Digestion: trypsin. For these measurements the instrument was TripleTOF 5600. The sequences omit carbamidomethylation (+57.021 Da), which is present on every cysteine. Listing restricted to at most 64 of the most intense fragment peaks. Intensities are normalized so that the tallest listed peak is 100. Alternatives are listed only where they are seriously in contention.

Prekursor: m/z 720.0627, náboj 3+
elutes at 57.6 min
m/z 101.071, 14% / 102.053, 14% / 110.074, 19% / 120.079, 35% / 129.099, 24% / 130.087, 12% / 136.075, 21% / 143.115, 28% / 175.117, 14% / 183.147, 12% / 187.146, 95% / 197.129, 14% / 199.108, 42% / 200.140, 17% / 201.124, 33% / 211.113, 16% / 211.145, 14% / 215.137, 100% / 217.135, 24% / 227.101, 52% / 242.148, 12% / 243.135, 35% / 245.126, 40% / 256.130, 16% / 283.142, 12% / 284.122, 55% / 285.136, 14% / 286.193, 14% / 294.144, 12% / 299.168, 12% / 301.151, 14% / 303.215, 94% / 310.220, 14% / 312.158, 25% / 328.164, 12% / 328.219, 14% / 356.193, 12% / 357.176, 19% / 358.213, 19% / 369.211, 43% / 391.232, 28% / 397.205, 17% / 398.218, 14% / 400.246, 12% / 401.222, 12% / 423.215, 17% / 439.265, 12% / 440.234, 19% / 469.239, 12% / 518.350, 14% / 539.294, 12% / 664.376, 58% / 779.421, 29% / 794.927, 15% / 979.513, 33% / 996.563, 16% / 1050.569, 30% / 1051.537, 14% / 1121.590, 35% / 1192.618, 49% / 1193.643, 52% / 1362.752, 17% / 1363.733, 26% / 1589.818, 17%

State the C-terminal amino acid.
Arginine (R)

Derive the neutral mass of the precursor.
2157.166 Da, obtained as 3 × (m/z − 1.00728).

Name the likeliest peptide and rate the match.
1. TLLEIPEGIAAASLDVFDKR (very high, 99%)

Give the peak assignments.
b2 (215.137); a2 (187.146); y2 (303.215); y5 (664.376); PEG internal (284.122); y11 (1192.618); y10 (1121.590); imm. F (120.079); y8 (979.513); y9 (1050.569); IPEG internal (397.205); y13 (1362.752); y15++ (794.927); y1 (175.117); b2-H2O (197.129); y2-NH3 (286.193); AAAS internal (301.151); b3 (328.219); imm. E (102.053); y3-NH3 (401.222); GIA internal (242.148)

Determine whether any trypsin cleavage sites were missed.
The enzyme failed to cut after K19, giving a count of 1.

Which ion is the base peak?
m/z 215.137 is labelled b2, which refers to the first 2 residues (TL), charge 1+.

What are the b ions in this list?
b2 and b3.

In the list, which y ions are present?
y1, y2, y5, y8, y9, y10, y11, y13 and y15.